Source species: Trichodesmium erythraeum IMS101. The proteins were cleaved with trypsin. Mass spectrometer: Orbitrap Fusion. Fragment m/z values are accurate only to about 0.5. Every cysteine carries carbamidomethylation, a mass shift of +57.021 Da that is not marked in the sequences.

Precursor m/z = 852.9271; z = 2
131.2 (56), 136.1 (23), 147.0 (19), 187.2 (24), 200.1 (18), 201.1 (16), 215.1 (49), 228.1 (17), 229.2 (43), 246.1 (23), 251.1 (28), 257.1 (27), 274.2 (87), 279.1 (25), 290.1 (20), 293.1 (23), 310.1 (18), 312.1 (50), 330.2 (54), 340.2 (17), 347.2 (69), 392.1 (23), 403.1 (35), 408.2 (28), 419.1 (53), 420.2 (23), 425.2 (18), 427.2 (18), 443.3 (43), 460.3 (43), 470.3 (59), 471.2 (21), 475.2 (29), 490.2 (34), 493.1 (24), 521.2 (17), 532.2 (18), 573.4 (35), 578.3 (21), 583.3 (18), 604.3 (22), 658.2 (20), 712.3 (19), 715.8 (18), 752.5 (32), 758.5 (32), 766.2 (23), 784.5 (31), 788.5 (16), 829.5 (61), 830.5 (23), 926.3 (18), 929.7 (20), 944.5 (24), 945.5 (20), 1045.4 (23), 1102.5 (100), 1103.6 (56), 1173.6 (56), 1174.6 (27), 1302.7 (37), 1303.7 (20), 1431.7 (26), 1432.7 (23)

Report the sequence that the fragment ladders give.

The neutral mass is 1703.840 Da for the 2+ precursor at m/z 852.9271.

With water plus a proton (19.018) as the starting point, the y ladder from the C-terminus reads:
y1 147.0: +128.0 = K/Q
y3 347.2: +200.2 = a gap, perhaps A + E, or L/I + S, or T + V
y4 460.3: +113.1 = L/I
y5 573.4: +113.1 = L/I
y7 758.5: +185.1 = a gap, perhaps A + N, or G + K/Q
y8 829.5: +71.0 = A
y9 944.5: +115.0 = D
y10 1045.4: +100.9 = T
y11 1102.5: +57.1 = G
y12 1173.6: +71.1 = A
y13 1302.7: +129.1 = E
y14 1431.7: +129.0 = E
From the end of the y ladder to the whole peptide (MH+): 273.1 = a gap, perhaps C(+57.02) + L/I, or S + W

For the b series, read from the N-terminus and start from a proton (1.007):
b2 274.2: +273.2 = a gap, perhaps C(+57.02) + L/I, or S + W
b3 403.1: +128.9 = E
b4 532.2: +129.1 = E

Sequence with mass gaps: <273.2>EEAGTDA<185.1>LL<200.2>(K/Q). Leu and Ile weigh the same, so both are written L.

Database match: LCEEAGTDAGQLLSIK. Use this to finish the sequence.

273.2: LC[Carbamidomethyl], 273.115 by calculation
185.1: GQ, 185.080 by calculation
200.2: SI, 200.116 by calculation
The whole peptide comes to 1703.840 Da, against 1703.840 measured.

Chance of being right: 99%
Assignments: 147.0 is y(1), 246.1 is a(2), 274.2 is b(2), 330.2 is y(3)-NH3, 347.2 is y(3), 403.1 is b(3), 443.3 is y(4)-NH3, 460.3 is y(4), 532.2 is b(4), 573.4 is y(5), 578.3 is y(12)-H2O 2+, 758.5 is y(7), 829.5 is y(8), 830.5 is y(8) iso1, 944.5 is y(9), 1045.4 is y(10), 1102.5 is y(11), 1103.6 is y(11) iso1, 1173.6 is y(12), 1174.6 is y(12) iso1, 1302.7 is y(13), 1303.7 is y(13) iso1, 1431.7 is y(14), 1432.7 is y(14) iso1